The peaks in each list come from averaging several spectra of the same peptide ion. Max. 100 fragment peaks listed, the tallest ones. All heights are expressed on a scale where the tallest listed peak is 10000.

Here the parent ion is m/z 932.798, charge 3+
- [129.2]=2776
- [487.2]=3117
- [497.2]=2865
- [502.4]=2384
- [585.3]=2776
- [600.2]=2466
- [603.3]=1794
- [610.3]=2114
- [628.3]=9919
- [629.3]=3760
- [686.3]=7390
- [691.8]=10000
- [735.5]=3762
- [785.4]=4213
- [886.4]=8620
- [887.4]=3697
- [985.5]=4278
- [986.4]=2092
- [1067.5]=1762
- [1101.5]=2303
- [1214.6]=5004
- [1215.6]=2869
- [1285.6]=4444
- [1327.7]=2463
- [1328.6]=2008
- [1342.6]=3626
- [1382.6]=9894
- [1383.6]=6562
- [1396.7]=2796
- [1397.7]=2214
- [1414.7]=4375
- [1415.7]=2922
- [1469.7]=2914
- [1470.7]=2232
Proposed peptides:
1. YTIHLPTSTAEISPGQDVTVTTHDGR (prob. 90%)
Mods: none; Molecular formula: C120H190N34O43; Share of listed intensity explained: 91%; Bonds covered: 10 of 25
Identified fragments:
585.3  y5
686.3  y6
785.4  y7
886.4  y8
985.5  y9
1285.6  y12
1382.6  y13
691.8  y13++
1469.7  y14
735.5  y14++
628.3  b5
1214.6  b11
1327.7  b12
1414.7  b13
497.2  b4-H2O
610.3  b5-H2O
1067.5  b10-H2O
1396.7  b13-H2O
487.2  a4
600.2  a5
629.3  b5 M+1
887.4  y8 M+1
986.4  y9 M+1
1215.6  b11 M+1
1328.6  b12 M+1
1383.6  y13 M+1
1397.7  b13-H2O M+1
1415.7  b13 M+1
1470.7  y14 M+1

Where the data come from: The sample comes from Zea mays. Ion dissociation was performed by HCD. Fragment tolerance: 0.5 m/z.